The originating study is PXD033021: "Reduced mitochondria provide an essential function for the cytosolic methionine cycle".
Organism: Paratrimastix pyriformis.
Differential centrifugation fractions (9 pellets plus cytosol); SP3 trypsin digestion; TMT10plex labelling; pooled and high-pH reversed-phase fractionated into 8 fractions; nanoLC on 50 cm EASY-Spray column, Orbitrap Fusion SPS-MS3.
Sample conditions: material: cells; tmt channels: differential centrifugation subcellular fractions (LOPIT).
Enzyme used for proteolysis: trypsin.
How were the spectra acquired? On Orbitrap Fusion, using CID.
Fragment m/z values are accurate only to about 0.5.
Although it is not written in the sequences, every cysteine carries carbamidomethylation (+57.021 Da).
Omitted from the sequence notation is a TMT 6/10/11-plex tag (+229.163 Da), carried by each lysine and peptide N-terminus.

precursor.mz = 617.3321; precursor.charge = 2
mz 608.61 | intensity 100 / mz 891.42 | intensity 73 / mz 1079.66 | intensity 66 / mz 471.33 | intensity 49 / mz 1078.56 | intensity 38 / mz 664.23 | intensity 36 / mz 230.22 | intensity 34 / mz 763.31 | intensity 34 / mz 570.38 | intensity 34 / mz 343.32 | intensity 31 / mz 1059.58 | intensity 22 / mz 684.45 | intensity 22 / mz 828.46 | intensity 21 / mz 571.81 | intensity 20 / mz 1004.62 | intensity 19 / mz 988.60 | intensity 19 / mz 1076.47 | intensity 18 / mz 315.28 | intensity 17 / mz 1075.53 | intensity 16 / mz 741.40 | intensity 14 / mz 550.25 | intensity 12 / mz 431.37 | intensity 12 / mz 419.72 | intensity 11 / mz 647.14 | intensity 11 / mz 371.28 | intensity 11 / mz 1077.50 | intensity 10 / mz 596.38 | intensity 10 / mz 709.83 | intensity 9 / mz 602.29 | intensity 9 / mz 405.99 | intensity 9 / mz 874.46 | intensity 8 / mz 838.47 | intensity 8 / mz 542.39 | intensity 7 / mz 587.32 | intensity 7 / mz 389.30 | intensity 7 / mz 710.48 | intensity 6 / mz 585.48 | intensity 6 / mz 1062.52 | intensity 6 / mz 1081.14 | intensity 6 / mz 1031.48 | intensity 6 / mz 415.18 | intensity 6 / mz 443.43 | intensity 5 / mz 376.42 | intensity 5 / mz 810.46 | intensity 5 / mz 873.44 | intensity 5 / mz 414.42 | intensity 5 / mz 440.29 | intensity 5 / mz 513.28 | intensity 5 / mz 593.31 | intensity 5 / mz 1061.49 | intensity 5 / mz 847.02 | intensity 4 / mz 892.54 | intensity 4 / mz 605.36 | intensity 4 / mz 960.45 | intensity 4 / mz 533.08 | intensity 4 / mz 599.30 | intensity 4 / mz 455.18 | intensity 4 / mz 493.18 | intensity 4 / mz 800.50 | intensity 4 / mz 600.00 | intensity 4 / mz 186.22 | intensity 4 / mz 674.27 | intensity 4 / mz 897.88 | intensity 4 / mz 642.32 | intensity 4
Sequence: LQVNGSCAR, 0.99
Modified residues: only the fixed ones
Intensity explained: 55%
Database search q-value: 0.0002
From protein: 40S ribosomal protein S25 (PAPYR_1812, A0ABQ8UUD8)
Residues: 64-72
Precursor neutral mass: 1232.650 Da
Annotation:
* 493.18 = y4
* 550.25 = y5 +G
* 664.23 = y6 +N
* 763.31 = y7 +V
* 891.42 = y8 +Q
* 343.32 = b1 +L
* 471.33 = b2 +Q
* 570.38 = b3 +V
* 684.45 = b4 +N
* 741.40 = b5 +G
* 828.46 = b6 +S
* 988.60 = b7 +C
* 1059.58 = b8 +A
* 873.44 = y8-H2O
* 874.46 = y8-NH3
* 810.46 = b6-H2O
* 315.28 = a1
* 443.43 = a2
* 542.39 = a3
* 800.50 = a6
* 608.61 = prec-H2O^2
* 892.54 = y8+i